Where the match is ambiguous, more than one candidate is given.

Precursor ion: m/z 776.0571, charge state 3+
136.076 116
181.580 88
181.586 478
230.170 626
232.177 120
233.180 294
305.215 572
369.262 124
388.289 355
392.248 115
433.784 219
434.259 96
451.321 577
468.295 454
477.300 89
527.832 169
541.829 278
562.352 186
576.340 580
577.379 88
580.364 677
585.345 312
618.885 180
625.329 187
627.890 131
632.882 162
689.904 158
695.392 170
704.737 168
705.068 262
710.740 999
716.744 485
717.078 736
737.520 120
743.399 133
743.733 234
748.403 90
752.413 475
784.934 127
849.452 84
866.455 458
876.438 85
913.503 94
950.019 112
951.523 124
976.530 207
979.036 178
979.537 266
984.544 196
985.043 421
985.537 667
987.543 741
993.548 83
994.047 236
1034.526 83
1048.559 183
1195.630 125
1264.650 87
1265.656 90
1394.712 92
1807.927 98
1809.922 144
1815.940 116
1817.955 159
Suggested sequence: (+304.21)-K(+304.21)ES(+79.97)FS(+79.97)INGDEK(+304.21) (99%)
Elemental formula: C77[13C]21H161N17[15N]6O36P2
Matched intensity: 33%
Bonds covered: 8 of 10
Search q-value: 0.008
Protein: Rhomboid-like protease (PF3D7_0506900, Q8I433)
Organism: Plasmodium falciparum
Neutral mass: 2325.149 Da
Stretches of unproven order: S3-S5
What each peak is: y1 451.321; y2 580.364; y3 695.392; y4 752.413; y5 866.455; y6 979.537; b1 737.520; b1^2 369.262; b2^2 433.784; y2-H2O 562.352; y7-H3PO4 1048.559; y8-H3PO4 1195.630; b3-H3PO4^2 468.295; b4-H3PO4^2 541.829; b5-H3PO4^2 625.329; precursor-H3PO4^3 743.399; tag ion 305.215; precursor-H3PO4^3 M+1 743.733

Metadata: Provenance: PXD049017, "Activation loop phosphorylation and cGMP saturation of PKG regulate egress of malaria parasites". The sample comes from Plasmodium falciparum 3D7. The sample: strain: 3D7; material: schizonts; treatment: compound 2 for 2 h then washout for 15 min; extract: phosphopeptides (SMOAC TiO2 and Fe-NTA), high pH reversed-phase fraction; tmt mix: PKG-GFP control, pkg T695A and pkg T695E lines (rapamycin treated), 3 biological x 2 technical replicates; fraction: 4. Digestion was done with trypsin. Instrument = Orbitrap Eclipse; fragmentation = HCD.